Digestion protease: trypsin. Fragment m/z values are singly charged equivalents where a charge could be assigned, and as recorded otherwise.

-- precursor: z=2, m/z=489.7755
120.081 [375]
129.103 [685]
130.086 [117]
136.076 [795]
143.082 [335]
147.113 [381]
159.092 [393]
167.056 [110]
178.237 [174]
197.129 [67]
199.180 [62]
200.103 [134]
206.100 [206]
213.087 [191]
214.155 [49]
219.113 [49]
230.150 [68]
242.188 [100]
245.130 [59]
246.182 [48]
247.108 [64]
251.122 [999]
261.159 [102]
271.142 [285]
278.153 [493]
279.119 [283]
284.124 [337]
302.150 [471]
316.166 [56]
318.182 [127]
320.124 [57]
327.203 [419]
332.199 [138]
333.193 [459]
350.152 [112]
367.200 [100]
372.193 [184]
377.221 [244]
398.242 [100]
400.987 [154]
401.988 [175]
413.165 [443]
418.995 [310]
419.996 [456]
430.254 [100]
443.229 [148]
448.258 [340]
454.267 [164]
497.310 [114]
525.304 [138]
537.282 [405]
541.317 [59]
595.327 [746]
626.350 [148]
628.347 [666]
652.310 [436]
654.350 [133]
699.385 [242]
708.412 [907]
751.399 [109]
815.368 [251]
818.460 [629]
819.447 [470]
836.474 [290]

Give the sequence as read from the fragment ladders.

Neutral mass 977.536 Da (precursor m/z 489.7755, 2+).

y ladder, starting at 19.018 for water plus a proton, read from the C-terminus:
y1 147.113: +128.095 = K
y2 278.153: +131.040 = M
y3 377.221: +99.068 = V
y4 448.258: +71.037 = A
y5 595.327: +147.069 = F
y6 708.412: +113.085 = L/I
y7 836.474: +128.062 = Q
Mass difference, last y ion to MH+: 142.07 = a mass that would fit A + A

Starting from a proton (1.007), the b series reads from the N-terminus:
b2 143.082: +142.075 = a mass that would fit A + A
b3 271.142: +128.060 = Q

Putting the steps together: [142.075 Da]QLFAVMK. This is not a full sequence. Each L may be isoleucine.

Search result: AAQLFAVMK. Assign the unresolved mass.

142.075 = AA (calculated 142.074)
The whole peptide comes to 977.537 Da, against 977.536 measured.

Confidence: 99%
Peak assignments: immonium F = 120.081; y1-H2O = 129.103; y1-NH3 = 130.086; b2 = 143.082; y1 = 147.113; b3 = 271.142; y2 = 278.153; int(FAV) = 318.182; int(LFA) = 332.199; b4-NH3 = 367.200; y3 = 377.221; y4 = 448.258; y5 = 595.327; y6 = 708.412; y7-NH3 = 819.447; y7 = 836.474